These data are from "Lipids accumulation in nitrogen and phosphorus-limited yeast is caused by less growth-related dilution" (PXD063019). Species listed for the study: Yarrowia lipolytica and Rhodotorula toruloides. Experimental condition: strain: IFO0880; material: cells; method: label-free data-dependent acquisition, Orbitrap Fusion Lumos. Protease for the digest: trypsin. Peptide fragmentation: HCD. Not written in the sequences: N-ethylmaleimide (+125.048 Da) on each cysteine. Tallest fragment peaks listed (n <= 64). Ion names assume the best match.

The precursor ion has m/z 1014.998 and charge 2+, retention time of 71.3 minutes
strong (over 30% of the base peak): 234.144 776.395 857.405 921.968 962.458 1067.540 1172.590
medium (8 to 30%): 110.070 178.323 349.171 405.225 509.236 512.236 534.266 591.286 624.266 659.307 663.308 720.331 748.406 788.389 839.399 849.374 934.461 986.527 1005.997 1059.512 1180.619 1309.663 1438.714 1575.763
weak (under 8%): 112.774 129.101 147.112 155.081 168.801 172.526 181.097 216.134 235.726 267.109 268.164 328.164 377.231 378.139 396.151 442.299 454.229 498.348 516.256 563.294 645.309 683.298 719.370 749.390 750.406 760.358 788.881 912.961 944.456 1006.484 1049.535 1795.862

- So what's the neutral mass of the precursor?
  2027.981 Da, from (m/z − 1.00728) × 2.

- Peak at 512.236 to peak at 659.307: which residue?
  The peaks are 147.071 apart, matching phenylalanine (F) with residue mass 147.068.

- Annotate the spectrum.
  y1 = 147.11, y2 = 234.14, y3 = 349.17, y4 = 512.24, y5 = 659.31, y6 = 760.36, y7 = 857.41, y9 = 1067.54, y9++ = 534.27, y10 = 1180.62, y11 = 1309.66, y12 = 1438.71, y13 = 1575.76, y13++ = 788.39, y16++ = 921.97, b5 = 454.23, b6 = 591.29, b7 = 720.33, b8 = 849.37, b9 = 962.46, b10 = 1059.51, b11 = 1172.59, b16 = 1795.86, y1-H2O = 129.10, y2-H2O = 216.13, y7-H2O = 839.40, y9-H2O = 1049.54, y16-H2O++ = 912.96, b9-H2O = 944.46, a6 = 563.29, a9 = 934.46, prec-H2O++ = 1006.00, prec-NH3++ = 1006.48, int PG = 155.08, int HE = 267.11, int PGL = 268.16, int HEE-H2O = 378.14, int HEE = 396.15, int PGLH = 405.23, int LHEE = 509.24, int PTFYD = 624.27, int PGLHEE = 663.31, Imm-H = 110.07

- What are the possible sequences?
  GEPGLHEEIPIPTFYDSK
Confidence in the match: 99%

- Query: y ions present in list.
  y1, y2, y3, y4, y5, y6, y7, y9, y10, y11, y12, y13 and y16.